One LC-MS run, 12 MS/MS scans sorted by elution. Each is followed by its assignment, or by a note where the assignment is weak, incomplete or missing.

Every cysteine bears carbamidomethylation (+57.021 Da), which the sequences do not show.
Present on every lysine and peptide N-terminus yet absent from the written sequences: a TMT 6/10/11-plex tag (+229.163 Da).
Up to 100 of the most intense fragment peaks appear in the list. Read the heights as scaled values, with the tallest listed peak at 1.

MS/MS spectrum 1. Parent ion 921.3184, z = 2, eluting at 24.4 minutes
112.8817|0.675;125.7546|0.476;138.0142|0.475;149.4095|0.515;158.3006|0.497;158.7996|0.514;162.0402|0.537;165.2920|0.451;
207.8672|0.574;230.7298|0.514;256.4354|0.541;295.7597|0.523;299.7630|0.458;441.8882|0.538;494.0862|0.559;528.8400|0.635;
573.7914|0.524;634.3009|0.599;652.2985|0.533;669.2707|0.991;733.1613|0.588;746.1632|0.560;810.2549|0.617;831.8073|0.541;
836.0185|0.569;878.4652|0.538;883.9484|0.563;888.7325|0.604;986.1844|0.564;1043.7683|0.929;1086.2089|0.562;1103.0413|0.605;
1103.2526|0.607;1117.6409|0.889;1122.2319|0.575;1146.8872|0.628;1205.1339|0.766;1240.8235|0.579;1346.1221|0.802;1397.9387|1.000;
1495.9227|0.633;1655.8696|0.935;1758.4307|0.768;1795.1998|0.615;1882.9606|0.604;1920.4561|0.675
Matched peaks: nothing assigned
Top candidate: no confident match

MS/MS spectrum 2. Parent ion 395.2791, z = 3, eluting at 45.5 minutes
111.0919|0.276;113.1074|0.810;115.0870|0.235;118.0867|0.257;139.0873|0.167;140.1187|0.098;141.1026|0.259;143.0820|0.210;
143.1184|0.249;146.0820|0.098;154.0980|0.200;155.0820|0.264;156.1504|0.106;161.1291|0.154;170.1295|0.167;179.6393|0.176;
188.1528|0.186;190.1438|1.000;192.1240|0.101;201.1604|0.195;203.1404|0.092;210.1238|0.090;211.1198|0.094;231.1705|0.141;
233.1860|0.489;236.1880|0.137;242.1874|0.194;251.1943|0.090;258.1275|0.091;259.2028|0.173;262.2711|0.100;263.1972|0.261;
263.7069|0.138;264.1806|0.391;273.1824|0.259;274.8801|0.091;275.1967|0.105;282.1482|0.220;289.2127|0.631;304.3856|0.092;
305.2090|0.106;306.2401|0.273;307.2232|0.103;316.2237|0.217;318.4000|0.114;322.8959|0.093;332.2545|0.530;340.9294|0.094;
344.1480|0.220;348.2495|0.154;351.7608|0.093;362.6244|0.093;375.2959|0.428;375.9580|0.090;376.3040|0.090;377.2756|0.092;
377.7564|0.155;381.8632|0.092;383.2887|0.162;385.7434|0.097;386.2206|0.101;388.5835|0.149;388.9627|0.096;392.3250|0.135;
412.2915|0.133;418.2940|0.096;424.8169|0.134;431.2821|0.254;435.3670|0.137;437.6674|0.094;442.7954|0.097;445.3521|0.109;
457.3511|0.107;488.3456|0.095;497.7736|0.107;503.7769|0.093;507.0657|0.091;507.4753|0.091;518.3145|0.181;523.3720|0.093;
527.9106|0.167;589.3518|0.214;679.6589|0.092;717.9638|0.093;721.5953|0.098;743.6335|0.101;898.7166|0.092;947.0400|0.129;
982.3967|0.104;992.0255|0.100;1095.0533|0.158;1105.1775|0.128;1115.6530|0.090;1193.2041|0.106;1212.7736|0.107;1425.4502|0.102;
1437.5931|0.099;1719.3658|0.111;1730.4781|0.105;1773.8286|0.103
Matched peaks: nothing assigned
Top candidate: no peptide assigned

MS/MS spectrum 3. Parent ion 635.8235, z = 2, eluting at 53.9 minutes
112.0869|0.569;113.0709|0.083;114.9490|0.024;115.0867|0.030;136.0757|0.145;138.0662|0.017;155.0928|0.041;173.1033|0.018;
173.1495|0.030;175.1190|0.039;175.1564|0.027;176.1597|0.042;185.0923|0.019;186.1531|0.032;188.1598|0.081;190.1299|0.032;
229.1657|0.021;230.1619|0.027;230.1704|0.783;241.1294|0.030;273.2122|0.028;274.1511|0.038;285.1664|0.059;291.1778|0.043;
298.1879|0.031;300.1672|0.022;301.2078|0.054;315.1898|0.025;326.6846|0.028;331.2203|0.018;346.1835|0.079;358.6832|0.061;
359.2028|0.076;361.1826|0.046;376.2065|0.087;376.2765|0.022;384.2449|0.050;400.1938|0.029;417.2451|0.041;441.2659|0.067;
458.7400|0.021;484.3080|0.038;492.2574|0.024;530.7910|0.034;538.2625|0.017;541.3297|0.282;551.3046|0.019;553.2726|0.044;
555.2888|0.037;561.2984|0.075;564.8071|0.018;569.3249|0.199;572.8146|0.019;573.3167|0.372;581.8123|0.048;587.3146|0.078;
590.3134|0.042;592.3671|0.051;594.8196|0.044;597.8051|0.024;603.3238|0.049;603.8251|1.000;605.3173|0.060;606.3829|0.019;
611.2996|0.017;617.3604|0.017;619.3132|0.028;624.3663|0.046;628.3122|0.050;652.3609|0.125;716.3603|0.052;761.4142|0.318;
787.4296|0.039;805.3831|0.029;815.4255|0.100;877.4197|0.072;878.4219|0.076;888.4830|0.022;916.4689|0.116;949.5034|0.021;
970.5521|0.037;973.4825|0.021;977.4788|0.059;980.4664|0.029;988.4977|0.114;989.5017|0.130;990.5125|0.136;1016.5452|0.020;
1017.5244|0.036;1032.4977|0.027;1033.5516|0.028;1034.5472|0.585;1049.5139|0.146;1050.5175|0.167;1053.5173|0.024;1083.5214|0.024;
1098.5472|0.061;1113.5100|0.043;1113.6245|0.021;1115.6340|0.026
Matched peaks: nothing assigned
Top candidate: unassigned

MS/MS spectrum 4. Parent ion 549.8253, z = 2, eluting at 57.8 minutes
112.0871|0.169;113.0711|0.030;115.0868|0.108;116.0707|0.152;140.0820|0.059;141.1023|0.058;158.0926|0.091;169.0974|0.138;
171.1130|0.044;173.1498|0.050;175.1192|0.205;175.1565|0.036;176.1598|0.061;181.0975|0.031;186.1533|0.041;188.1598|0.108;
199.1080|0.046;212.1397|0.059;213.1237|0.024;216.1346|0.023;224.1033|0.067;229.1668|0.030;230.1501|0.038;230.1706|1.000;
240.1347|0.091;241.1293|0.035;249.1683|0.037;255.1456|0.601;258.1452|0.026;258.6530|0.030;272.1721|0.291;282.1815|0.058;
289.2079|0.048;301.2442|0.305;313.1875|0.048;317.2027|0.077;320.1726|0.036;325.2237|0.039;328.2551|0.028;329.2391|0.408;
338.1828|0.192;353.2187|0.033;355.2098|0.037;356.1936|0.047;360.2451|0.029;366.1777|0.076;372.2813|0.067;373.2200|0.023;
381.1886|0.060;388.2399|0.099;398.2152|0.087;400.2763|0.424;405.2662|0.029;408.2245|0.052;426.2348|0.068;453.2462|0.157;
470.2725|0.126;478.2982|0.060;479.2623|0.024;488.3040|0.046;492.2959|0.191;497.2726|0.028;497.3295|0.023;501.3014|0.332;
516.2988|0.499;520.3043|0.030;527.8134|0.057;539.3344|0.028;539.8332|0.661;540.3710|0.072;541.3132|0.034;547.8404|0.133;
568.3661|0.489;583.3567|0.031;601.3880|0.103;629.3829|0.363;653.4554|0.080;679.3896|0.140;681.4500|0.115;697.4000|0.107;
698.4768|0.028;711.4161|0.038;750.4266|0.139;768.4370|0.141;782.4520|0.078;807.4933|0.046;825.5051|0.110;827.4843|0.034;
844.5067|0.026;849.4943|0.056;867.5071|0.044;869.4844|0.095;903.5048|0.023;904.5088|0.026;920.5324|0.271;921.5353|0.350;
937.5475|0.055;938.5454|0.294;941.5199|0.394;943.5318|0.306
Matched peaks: R-NH3 immonium at 112.0871; y1+ at 116.0707; cleaved tag at 230.1706; y2-NH3+ at 255.1456; y2+ at 272.1721; a1+ at 289.2079; int. AQI at 313.1875; b1+ at 317.2027; y3-H2O+ at 355.2098; y3-NH3+ at 356.1936; a2+ at 360.2451; y3+ at 373.2200; b2+ at 388.2399; y4-NH3+ at 453.2462; y4+ at 470.2725; a3+ at 488.3040; b7++ at 492.2959; b3+ at 516.2988; precursor-NH3++ at 541.3132; y5+ at 583.3567; a4+ at 601.3880; b4+ at 629.3829; y6+ at 711.4161; y7+ at 782.4520; b6+ at 827.4843
Top candidate: SAQIPTRP
Probability correct: 0.95

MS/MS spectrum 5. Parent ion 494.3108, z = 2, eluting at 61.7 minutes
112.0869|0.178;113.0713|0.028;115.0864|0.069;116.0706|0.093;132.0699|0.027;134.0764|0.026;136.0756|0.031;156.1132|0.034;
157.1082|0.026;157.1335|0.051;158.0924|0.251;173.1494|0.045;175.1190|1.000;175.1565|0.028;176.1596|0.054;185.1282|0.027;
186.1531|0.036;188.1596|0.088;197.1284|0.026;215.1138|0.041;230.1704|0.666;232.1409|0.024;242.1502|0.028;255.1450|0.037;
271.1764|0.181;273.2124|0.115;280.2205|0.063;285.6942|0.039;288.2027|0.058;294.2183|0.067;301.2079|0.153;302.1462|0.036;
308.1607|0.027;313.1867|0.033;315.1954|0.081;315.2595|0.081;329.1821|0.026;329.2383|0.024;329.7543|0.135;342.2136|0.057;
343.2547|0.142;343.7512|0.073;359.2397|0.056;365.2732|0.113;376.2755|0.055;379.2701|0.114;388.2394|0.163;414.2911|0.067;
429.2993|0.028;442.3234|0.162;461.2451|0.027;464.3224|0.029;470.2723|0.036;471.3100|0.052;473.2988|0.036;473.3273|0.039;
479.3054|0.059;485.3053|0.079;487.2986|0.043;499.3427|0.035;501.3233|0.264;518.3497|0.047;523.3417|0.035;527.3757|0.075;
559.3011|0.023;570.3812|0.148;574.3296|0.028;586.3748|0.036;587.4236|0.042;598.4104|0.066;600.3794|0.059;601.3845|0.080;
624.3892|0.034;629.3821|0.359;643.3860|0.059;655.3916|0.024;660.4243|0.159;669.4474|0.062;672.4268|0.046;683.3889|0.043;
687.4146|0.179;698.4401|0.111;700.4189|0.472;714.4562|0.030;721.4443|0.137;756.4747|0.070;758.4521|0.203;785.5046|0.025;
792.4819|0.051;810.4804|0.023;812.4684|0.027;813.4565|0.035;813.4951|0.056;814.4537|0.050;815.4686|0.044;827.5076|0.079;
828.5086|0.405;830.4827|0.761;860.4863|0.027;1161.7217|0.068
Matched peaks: R-NH3 immonium at 112.0869; y1-H2O+ at 157.1082; y1-NH3+ at 158.0924; y1+ at 175.1190; cleaved tag at 230.1704; y2-NH3+ at 271.1764; a1+ at 273.2124; y2+ at 288.2027; b1+ at 301.2079; int. LQA at 313.1867; int. SLQ at 329.1821; y3-NH3+ at 342.2136; y3+ at 359.2397; b2+ at 388.2394; y4-NH3+ at 470.2723; a3+ at 473.3273; precursor-H2O++ at 485.3053; y4+ at 487.2986; b3+ at 501.3233; y5+ at 600.3794; a4+ at 601.3845; b4+ at 629.3821; a5+ at 672.4268; b5-NH3+ at 683.3889; y6+ at 687.4146; b5+ at 700.4189; a6+ at 785.5046; b6+ at 813.4951
Top candidate: ASLQALR
Probability correct: 0.90

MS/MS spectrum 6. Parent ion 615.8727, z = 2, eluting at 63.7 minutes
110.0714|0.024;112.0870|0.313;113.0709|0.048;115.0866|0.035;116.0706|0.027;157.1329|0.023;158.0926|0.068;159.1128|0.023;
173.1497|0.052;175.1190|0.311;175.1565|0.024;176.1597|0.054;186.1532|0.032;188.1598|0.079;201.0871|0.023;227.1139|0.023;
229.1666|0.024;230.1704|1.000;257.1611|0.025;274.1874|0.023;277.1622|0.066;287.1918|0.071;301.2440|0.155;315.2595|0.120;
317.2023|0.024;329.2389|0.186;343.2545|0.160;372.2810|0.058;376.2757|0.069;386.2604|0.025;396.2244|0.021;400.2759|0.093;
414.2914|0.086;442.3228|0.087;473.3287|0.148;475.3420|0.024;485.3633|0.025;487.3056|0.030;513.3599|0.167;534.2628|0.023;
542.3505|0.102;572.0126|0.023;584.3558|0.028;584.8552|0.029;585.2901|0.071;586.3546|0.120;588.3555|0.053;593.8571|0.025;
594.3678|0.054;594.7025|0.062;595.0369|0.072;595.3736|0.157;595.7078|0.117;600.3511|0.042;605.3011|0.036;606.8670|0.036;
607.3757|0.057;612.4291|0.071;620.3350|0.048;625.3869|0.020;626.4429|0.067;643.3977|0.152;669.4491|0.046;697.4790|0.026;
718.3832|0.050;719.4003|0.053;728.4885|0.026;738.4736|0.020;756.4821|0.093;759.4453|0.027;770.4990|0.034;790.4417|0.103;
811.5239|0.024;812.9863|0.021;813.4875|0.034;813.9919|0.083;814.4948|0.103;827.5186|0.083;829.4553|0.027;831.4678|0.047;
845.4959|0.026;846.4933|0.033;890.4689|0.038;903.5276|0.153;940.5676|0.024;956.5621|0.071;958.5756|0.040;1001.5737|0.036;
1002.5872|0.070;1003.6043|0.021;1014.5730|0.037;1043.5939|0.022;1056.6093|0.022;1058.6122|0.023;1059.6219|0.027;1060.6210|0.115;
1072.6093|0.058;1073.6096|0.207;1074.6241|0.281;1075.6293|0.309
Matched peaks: R-NH3 immonium at 112.0870; y1-NH3+ at 158.0926; y1+ at 175.1190; cleaved tag at 230.1704; b1+ at 287.1918; a2+ at 372.2810; b2+ at 400.2759; a3+ at 485.3633; b3+ at 513.3599; y6+ at 534.2628; y7+ at 605.3011; precursor-H2O++ at 606.8670; b4+ at 626.4429; b5+ at 697.4790; y8+ at 718.3832; b7+ at 811.5239; y9+ at 831.4678
Top candidate: GIILAGGSGTR
Probability correct: 0.95
Probable co-eluting peptide: VIAVGTTSVR [z=2] - y2+ at 274.1874; b2+ at 442.3228; b4+ at 612.4291; y6+ at 620.3350; b5+ at 669.4491; y7+ at 719.4003; b6+ at 770.4990; y8+ at 790.4417; y9+ at 903.5276; b8+ at 958.5756

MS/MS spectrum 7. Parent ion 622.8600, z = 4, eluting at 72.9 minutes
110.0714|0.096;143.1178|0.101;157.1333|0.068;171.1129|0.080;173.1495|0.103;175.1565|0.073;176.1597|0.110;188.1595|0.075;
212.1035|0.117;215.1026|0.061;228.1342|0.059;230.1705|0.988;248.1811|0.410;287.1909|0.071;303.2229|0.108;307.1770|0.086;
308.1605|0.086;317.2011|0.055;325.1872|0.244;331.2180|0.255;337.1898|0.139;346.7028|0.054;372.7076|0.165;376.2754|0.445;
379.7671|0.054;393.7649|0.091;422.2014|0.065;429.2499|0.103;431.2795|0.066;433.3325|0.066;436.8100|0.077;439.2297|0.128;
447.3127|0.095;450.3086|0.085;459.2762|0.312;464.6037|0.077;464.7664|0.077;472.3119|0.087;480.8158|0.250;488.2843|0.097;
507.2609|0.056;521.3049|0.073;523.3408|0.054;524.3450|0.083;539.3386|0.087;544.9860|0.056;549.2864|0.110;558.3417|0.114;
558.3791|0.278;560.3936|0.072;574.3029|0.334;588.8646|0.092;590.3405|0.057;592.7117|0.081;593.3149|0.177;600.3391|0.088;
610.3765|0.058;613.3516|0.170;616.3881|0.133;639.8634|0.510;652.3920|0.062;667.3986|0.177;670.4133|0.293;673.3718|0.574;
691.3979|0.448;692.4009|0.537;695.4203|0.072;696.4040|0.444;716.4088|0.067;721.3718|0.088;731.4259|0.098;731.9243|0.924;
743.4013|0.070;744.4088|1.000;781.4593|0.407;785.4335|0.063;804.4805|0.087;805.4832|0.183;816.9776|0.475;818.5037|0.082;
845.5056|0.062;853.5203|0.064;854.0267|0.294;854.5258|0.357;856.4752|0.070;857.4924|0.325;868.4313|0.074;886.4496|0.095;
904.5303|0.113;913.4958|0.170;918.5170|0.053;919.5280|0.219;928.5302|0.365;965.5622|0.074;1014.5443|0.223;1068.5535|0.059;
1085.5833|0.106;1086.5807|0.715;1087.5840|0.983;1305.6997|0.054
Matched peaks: nothing assigned
Top candidate: none found

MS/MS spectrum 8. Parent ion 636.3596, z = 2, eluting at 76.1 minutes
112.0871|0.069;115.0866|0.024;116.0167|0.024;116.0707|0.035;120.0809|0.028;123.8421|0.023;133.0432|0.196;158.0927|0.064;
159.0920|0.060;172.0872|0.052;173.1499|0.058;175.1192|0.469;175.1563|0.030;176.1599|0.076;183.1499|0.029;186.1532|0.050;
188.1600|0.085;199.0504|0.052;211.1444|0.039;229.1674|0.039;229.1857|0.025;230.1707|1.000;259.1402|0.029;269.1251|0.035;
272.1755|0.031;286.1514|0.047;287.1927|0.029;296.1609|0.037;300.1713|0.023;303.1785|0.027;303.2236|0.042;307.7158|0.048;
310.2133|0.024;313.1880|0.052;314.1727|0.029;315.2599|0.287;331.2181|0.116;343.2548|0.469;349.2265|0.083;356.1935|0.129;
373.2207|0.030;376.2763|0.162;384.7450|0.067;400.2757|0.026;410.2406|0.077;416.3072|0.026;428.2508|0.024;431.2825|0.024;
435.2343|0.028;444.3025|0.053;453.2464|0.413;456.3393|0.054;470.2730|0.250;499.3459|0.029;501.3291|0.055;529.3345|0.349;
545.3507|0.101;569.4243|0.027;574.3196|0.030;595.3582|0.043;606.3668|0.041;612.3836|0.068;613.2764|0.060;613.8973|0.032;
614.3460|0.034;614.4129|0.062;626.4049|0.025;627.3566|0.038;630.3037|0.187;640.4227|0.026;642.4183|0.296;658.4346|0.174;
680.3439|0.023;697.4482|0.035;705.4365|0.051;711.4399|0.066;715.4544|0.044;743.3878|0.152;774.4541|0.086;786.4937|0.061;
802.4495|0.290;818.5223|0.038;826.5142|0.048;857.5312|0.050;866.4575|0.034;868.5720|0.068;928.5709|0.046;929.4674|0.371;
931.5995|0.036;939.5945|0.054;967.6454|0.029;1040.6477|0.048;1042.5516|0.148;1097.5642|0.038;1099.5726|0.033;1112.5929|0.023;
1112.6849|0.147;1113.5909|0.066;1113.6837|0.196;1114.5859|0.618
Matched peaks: R-NH3 immonium at 112.0871; C(cam) immonium at 133.0432; y1-NH3+ at 158.0927; W immonium at 159.0920; y1+ at 175.1192; cleaved tag at 230.1707; y2-NH3+ at 259.1402; int. WI-CO at 272.1755; int. PPT at 296.1609; int. WI at 300.1713; a1+ at 315.2599; b1+ at 343.2548; y3-NH3+ at 356.1935; y3+ at 373.2207; y4-NH3+ at 453.2464; y4+ at 470.2730; b2+ at 529.3345; y5-NH3+ at 613.2764; precursor-H2O++ at 627.3566; y5+ at 630.3037; b3+ at 642.4183; y6+ at 743.3878; a4+ at 774.4541; b4+ at 802.4495; y7+ at 929.4674
Top candidate: LWICPPTR
Probability correct: 0.90
Probable co-eluting peptide: TITLPLVQR [z=2] - y2+ at 303.1785; b2+ at 444.3025; b3+ at 545.3507; y5+ at 612.3836; b4+ at 658.4346; y7+ at 826.5142; b6+ at 868.5720; y8+ at 939.5945; b7+ at 967.6454

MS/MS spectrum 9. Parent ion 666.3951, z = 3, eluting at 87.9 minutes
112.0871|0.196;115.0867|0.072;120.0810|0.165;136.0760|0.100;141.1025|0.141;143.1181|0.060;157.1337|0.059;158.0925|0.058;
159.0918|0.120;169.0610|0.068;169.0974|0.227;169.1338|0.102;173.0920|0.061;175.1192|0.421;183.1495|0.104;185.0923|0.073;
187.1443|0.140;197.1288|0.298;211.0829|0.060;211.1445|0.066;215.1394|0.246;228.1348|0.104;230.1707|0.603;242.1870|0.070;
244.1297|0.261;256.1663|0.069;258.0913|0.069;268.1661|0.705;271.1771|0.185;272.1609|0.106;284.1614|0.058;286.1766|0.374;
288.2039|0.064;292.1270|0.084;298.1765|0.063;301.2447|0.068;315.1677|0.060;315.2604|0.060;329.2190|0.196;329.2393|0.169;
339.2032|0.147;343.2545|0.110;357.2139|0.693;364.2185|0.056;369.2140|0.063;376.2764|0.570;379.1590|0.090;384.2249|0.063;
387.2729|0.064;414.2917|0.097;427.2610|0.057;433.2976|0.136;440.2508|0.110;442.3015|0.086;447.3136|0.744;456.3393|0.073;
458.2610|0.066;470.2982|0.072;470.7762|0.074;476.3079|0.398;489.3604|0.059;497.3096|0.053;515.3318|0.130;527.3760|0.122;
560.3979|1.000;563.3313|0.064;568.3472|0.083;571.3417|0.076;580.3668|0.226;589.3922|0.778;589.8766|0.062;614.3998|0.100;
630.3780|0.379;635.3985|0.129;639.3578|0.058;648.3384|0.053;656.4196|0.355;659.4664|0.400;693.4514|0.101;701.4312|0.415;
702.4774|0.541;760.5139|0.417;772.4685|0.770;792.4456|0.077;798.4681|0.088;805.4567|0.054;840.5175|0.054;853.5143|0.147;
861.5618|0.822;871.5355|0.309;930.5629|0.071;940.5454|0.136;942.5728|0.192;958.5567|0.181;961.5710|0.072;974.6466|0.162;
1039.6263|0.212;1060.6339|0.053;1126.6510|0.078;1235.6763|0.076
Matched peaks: nothing assigned
Top candidate: no confident match

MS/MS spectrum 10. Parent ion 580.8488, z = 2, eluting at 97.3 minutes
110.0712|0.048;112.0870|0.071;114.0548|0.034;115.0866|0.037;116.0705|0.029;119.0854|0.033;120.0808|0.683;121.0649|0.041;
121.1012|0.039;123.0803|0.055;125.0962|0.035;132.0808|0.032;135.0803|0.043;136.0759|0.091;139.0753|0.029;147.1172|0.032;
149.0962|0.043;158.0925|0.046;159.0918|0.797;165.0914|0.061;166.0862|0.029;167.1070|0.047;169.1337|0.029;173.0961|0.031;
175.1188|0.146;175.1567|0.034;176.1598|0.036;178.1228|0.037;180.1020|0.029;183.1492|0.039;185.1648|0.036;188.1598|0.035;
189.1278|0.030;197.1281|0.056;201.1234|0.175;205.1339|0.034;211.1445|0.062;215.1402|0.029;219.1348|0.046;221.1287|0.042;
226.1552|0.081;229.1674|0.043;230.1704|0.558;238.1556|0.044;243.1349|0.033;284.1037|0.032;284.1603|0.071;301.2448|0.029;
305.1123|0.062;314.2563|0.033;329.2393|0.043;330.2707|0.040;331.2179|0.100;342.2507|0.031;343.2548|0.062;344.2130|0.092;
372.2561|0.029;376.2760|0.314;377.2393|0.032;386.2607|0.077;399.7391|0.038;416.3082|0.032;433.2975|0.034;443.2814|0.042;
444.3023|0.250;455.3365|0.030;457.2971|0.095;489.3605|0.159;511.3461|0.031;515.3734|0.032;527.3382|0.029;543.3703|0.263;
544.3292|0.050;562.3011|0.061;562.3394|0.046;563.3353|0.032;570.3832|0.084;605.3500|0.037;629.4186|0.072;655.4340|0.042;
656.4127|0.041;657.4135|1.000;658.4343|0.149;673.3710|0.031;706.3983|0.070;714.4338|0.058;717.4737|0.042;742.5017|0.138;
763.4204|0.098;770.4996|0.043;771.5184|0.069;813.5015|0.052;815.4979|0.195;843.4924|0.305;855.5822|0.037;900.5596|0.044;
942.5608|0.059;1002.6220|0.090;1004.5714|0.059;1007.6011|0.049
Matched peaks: W immonium at 159.0918; y2-H2O+ at 201.1234; y2+ at 219.1348; cleaved tag at 230.1704; b1+ at 331.2179; a2+ at 416.3082; b2+ at 444.3023; a3+ at 515.3734; b3+ at 543.3703; a4+ at 629.4186; b4+ at 657.4135; a5+ at 815.4979; b5+ at 843.4924; b6+ at 942.5608
Top candidate: TLVNWVLS
Probability correct: 0.85

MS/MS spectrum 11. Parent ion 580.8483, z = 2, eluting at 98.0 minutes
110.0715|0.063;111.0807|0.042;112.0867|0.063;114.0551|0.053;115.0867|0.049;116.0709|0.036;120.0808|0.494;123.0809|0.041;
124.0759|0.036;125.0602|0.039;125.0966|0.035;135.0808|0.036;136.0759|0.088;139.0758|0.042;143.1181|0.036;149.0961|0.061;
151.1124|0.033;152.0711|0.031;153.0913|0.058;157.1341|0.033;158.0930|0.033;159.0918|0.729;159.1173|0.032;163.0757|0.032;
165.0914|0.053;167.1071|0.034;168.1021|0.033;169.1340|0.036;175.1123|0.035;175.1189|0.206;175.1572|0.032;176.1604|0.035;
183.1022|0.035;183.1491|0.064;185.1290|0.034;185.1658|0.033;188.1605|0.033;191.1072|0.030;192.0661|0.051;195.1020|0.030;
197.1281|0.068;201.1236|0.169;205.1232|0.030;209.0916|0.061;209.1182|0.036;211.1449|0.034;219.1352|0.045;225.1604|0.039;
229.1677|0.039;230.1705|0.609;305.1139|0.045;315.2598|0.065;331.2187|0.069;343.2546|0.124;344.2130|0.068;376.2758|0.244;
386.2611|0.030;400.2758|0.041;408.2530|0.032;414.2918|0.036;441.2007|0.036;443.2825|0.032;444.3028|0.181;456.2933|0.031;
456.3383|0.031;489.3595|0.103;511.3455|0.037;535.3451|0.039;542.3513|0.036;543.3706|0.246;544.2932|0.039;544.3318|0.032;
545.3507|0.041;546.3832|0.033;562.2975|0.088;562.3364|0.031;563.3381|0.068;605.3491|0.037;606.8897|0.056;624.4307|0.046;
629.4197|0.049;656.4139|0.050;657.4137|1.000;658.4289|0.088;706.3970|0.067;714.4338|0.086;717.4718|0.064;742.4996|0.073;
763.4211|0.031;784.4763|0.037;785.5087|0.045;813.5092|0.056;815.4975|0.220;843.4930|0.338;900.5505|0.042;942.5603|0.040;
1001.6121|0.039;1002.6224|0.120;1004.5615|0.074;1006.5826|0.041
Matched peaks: W immonium at 159.0918; y2-H2O+ at 201.1236; y2+ at 219.1352; cleaved tag at 230.1705; b1+ at 331.2187; b2+ at 444.3028; b3+ at 543.3706; a4+ at 629.4197; b4+ at 657.4137; a5+ at 815.4975; b5+ at 843.4930; b6+ at 942.5603
Top candidate: TLVNWVLS
Probability correct: 0.85

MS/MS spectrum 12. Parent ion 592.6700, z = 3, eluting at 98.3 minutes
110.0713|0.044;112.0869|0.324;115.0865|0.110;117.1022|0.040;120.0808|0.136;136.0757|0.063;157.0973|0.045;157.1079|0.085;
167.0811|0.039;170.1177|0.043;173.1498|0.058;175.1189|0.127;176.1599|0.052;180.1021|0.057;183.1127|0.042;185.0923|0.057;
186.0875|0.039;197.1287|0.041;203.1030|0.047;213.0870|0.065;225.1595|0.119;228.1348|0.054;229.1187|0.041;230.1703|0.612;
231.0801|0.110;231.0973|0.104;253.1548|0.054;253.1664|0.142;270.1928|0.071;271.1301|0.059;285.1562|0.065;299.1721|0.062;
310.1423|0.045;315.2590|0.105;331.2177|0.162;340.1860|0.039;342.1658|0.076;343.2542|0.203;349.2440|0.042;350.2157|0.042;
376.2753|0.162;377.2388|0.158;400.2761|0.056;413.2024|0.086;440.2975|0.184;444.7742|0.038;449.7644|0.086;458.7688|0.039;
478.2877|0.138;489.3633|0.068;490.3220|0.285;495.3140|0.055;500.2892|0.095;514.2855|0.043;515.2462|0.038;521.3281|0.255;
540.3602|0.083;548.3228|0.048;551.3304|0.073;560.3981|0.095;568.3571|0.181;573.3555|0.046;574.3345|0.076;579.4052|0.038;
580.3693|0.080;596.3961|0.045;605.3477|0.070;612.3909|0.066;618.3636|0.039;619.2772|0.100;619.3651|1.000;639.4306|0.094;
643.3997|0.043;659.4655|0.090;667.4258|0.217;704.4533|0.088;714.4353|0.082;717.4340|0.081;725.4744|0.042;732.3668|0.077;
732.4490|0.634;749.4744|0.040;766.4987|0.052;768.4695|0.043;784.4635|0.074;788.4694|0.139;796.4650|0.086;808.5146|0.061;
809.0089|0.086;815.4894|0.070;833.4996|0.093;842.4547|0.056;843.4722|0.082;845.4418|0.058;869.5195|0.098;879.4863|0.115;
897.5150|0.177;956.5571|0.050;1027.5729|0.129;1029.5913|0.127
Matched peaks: nothing assigned
Top candidate: none found

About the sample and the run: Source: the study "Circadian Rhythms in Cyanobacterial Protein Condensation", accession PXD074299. The sample under study is from Synechococcus elongatus PCC 7942 = FACHB-805. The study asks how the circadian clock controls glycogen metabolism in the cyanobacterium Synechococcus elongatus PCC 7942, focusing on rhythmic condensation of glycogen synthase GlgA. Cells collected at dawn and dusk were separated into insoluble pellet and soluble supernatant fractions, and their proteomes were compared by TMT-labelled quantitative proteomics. Pellet and supernatant proteins chloroform-methanol extracted, trypsin digested, TMT labelled and fractionated; nano C18 Reprosil column, 180 min ACN gradient, Orbitrap Fusion Lumos DDA top20 HCD. Sample conditions: strain: PCC 7942; time: dusk; extract: insoluble pellet fraction. Proteolysis: trypsin. Data were collected with HCD fragmentation on Orbitrap Fusion Lumos.